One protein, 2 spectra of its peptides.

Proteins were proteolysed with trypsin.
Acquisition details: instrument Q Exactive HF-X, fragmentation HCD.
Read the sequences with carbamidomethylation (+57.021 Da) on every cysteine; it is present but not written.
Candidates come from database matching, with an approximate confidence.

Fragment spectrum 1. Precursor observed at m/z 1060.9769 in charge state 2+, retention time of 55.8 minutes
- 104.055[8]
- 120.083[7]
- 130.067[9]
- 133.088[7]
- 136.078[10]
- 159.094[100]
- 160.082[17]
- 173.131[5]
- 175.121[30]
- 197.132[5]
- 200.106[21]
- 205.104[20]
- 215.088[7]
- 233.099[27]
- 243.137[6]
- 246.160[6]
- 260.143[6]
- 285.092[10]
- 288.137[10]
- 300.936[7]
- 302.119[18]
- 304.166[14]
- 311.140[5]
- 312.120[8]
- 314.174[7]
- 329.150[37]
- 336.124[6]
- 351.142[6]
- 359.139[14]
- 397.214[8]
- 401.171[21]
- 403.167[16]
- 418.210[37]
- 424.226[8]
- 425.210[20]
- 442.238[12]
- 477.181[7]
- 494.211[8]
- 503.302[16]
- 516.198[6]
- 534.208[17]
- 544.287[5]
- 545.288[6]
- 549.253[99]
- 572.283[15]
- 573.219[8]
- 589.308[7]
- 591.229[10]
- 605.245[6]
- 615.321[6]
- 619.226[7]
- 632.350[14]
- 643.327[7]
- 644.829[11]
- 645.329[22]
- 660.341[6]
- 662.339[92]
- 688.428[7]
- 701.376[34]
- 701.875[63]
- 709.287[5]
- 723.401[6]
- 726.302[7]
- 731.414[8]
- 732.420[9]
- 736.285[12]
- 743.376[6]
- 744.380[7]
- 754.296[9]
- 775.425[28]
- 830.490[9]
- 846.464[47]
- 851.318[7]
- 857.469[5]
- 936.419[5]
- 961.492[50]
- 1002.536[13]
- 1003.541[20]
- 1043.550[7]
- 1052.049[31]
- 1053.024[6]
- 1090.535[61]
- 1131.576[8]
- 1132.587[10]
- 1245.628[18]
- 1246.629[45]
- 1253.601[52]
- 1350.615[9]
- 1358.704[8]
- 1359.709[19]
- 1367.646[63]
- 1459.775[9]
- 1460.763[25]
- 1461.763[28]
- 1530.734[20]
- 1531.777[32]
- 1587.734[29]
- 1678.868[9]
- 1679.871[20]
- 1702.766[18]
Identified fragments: imm W = 159.09, y4 = 549.25, y5 = 662.34, y11 = 1367.65, y9 = 1090.54, y10 = 1253.60, y8 = 961.49, y7 = 846.46, y3 = 418.21, y1 = 175.12, y13 = 1587.73, y6 = 775.43, b2 = 233.10, b3-H2O = 401.17, a2 = 205.10, y14 = 1702.77, int(WD) = 302.12, b4 = 534.21, int(TWD) = 403.17, y2 = 304.17, int(WDG) = 359.14, b6-H2O = 736.29, int(TW) = 288.14, imm Y = 136.08, b5 = 591.23, y11-NH3 = 1350.62, b6 = 754.30, b5-H2O = 573.22, imm M = 104.06, a6 = 726.30, b2-H2O = 215.09, b7-NH3 = 851.32, int(TW-CO) = 260.14, b4-H2O = 516.20, int(DGY) = 336.12, y15-NH3++ = 936.42
Assignment: MTWDGYNYEDAIIMNER
Confidence: 0.99

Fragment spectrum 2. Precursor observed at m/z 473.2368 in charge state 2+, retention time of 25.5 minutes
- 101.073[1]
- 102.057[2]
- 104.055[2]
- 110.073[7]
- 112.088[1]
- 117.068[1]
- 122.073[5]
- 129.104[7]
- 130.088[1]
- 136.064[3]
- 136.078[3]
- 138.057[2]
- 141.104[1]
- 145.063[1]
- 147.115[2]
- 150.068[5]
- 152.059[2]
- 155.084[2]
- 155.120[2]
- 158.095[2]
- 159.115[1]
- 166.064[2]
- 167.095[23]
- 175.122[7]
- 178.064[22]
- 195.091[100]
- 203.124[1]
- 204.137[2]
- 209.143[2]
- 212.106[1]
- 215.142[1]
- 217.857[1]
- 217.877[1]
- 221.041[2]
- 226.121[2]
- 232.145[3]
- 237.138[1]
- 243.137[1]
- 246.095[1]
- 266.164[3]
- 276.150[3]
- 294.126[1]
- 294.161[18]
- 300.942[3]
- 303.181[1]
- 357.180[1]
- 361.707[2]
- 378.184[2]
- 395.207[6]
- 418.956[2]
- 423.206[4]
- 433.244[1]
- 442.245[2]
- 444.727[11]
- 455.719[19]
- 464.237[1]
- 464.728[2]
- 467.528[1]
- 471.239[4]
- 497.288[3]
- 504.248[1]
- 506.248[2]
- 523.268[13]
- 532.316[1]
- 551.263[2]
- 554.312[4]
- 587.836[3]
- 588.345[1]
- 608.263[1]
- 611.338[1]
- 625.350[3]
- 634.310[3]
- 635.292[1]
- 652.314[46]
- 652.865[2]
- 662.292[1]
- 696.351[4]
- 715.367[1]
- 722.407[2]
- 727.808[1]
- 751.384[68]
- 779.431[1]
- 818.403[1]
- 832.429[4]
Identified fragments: b2 = 195.09, y6 = 751.38, y5 = 652.31, a2 = 167.10, b3 = 294.16, y4 = 523.27, y7++ = 444.73, y1 = 175.12, imm H = 110.07, y3 = 395.21, b4 = 423.21, y2 = 232.15, imm Y = 136.08, b3-H2O = 276.15, y5-H2O = 634.31, a3 = 266.16, int(HV-CO) = 209.14, imm E = 102.06, y1-NH3 = 158.10, y4-NH3 = 506.25, y3-NH3 = 378.18, p-NH3++ = 464.73, b5 = 551.26, imm R-NH3 = 112.09, y5-NH3 = 635.29, b4++ = 212.11, int(HV) = 237.14, imm Q = 101.07, int(VEQ) = 357.18, p-H2O++ = 464.24
Assignment: GHVEQYGR
Confidence: 0.99

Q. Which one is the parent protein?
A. DNA-directed RNA polymerase subunit beta (rpoB, A0A1D2JV75, Brochothrix thermosphacta).

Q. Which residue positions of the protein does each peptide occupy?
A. GHVEQYGR (3-10), MTWDGYNYEDAIIMNER (762-778).

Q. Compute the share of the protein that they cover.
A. 25 of its 1186 residues (2%).